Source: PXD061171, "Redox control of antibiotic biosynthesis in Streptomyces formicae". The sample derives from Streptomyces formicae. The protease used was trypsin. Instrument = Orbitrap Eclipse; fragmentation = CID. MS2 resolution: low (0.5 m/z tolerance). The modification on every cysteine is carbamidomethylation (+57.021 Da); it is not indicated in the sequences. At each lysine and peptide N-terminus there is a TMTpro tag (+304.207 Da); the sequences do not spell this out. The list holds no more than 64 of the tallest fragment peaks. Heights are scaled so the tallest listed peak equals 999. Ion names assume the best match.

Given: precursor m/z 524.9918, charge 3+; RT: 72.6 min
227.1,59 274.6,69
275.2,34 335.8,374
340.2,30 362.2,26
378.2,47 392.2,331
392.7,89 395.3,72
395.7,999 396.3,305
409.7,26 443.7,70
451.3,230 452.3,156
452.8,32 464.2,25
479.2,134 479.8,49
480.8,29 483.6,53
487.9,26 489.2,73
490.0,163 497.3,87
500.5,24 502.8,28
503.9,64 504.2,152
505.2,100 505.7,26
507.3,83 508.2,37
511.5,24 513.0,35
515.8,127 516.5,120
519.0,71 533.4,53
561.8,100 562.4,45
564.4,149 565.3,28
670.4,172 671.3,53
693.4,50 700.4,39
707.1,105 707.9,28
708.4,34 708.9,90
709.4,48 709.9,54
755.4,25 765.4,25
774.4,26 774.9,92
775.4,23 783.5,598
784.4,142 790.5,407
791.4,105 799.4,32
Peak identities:
- y(1)+, 451.3
- y(2)+, 564.4
- y(3)+, 693.4
- y(4)+, 790.5
- y(4)++, 395.7
- b(2)+, 533.4
- b(3)+, 670.4
- b(3)++, 335.8
- b(4)+, 783.5
- b(4)++, 392.2
- b(7)++, 561.8
- b(4)-H2O+, 765.4
- y(2)+ M+1, 565.3
- b(3)+ M+1, 671.3
- b(4)+ M+1, 784.4
- y(4)+ M+1, 791.4
Candidate peptides:
1. LDHLPELK, almost certain
Modified residues: only the fixed ones; Molecular formula: C60[13C]14H123N13[15N]4O19; Calculated mass: 1571.9532 Da; Error: +0.2 ppm; Intensity explained: 55%; Backbone bonds with an ion: 6 of 7; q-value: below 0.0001; Protein match: Copper homeostasis protein cutC homolog (KY5_3647c, A0A291QB36); Position in protein: 186-193; Stretches of unproven order: L1-D2